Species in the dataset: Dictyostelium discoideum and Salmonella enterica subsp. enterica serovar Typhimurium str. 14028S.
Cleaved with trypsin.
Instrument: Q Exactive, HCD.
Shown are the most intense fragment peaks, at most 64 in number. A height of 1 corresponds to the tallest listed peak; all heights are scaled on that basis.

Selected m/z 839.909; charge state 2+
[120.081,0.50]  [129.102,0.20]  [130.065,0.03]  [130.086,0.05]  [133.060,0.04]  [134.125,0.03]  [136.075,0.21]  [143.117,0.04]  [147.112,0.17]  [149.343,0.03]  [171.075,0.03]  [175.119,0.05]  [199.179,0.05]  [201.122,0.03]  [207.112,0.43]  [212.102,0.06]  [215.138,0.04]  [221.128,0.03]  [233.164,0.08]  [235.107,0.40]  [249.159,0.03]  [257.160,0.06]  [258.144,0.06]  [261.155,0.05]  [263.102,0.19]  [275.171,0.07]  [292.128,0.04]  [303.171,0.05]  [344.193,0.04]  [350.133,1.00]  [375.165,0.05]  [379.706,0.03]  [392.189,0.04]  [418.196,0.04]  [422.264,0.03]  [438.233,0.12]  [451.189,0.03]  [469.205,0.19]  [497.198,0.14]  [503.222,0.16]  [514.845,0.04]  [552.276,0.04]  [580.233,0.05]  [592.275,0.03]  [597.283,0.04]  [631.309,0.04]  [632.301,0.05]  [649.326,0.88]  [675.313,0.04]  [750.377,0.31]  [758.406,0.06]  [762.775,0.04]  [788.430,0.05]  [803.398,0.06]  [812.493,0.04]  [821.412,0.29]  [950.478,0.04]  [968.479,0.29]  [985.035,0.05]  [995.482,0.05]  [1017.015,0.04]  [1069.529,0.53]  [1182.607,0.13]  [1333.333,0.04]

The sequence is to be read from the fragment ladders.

The 2+ precursor at m/z 839.909 corresponds to a neutral mass of 1677.803 Da.

Series: y; read from: C-terminus; start: water plus a proton (19.018):
y1 147.112: +128.094 = K
y2 275.171: +128.059 = Q
y3 438.233: +163.062 = Y
y4 552.276: +114.043 = N
y5 649.326: +97.050 = P
y6 750.377: +101.051 = T
y7 821.412: +71.035 = A
y8 968.479: +147.067 = F
y9 1069.529: +101.050 = T
y10 1182.607: +113.078 = L/I
MH+ exceeds the last y ion by 496.20, corresponding to an open gap

b fragments, read from the N-terminus, starting with one proton (1.007):
b2 235.107: +234.100 = possibly A + Y, or F + S, or H + P (order not shown)
b3 350.133: +115.026 = D
b4 497.198: +147.065 = F

Putting the steps together: [gap 234.100]DFLTFATPNYQK. This is not a full sequence. Leu and Ile weigh the same, so both are written L.

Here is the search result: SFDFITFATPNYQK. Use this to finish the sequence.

234.100 Da is SF, whose residues add up to 234.100.
Total: 1677.804 Da calculated, 1677.803 Da from the precursor.

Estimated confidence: 0.99
Assignments:
120.081: immonium F
129.102: y1-H2O
130.086: y1-NH3
136.075: immonium Y
147.112: y1
207.112: a2
212.102: PN internal
215.138: IT internal
235.107: b2
257.160: y2-H2O
258.144: y2-NH3
263.102: FD internal
275.171: y2
292.128: YQ internal
350.133: b3
375.165: PNY internal
438.233: y3
469.205: a4
497.198: b4
503.222: PNYQ internal
552.276: y4
592.275: b5-H2O
632.301: y5-NH3
649.326: y5
750.377: y6
803.398: y7-H2O
821.412: y7
950.478: y8-H2O
968.479: y8
1069.529: y9
1182.607: y10